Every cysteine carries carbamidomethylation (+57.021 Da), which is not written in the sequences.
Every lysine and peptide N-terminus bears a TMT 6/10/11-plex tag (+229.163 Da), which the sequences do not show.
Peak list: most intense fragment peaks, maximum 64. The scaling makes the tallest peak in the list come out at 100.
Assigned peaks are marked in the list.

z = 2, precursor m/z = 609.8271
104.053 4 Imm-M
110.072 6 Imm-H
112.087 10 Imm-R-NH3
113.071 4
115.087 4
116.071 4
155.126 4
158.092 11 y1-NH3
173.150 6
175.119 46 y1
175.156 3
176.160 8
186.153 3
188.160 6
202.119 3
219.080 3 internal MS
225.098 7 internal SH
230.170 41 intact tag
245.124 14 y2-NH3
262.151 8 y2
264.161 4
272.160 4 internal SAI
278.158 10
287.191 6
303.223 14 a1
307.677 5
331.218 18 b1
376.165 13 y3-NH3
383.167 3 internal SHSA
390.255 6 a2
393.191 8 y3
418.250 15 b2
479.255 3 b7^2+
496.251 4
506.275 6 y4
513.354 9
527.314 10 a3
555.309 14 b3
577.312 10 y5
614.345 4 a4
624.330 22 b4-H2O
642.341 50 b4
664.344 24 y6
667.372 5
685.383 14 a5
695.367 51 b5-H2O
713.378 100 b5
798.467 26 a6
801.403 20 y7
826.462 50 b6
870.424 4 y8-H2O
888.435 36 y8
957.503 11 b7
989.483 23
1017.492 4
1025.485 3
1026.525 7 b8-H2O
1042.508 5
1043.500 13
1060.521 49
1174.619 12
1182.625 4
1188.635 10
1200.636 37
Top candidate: TSHSAIMSR, probability 0.99
Modified residues: only the fixed ones | Calculated mass: 1217.6389 Da | Error: +0.6 ppm | Intensity explained: 73% | Backbone bonds with an ion: 8 of 8

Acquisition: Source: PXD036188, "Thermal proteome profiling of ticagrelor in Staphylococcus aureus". Sample: Staphylococcus aureus. Conditions of this sample: tmt mix: ticagrelor doses and temperatures (2D thermal proteome profiling). Enzyme: trypsin. Instrument used: Q Exactive.